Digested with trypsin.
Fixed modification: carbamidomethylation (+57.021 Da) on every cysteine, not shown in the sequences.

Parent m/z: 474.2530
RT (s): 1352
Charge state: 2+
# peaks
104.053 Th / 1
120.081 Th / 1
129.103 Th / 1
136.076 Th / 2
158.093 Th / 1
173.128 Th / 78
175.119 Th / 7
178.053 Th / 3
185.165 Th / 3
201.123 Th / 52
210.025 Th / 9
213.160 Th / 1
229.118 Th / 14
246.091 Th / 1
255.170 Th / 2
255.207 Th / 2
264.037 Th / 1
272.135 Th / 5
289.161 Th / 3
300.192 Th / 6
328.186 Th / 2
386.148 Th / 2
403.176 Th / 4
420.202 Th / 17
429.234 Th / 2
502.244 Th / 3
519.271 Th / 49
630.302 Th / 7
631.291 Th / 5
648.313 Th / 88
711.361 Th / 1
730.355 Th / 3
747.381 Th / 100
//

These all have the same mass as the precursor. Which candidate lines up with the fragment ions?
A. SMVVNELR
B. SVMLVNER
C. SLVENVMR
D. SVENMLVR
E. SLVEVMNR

E, which is SLVEVMNR. Matched ions (b and y): 1 for A, 1 for B, 7 for C, 1 for D and 9 for E.

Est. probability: 99%
What each peak is: y1 = 175.119 | y2 = 289.161 | y3 = 420.202 | y4 = 519.271 | y5 = 648.313 | y6 = 747.381 | b2 = 201.123 | b3 = 300.192 | b4 = 429.234 | y1-17 = 158.093 | y2-17 = 272.135 | y3-17 = 403.176 | y4-17 = 502.244 | y5-18 = 630.302 | y5-17 = 631.291 | y6-17 = 730.355 | a2 = 173.128 | int. LV-28 = 185.165 | int. LV = 213.160 | int. VE = 229.118 | int. MN = 246.091 | int. VEV = 328.186 | immonium M = 104.053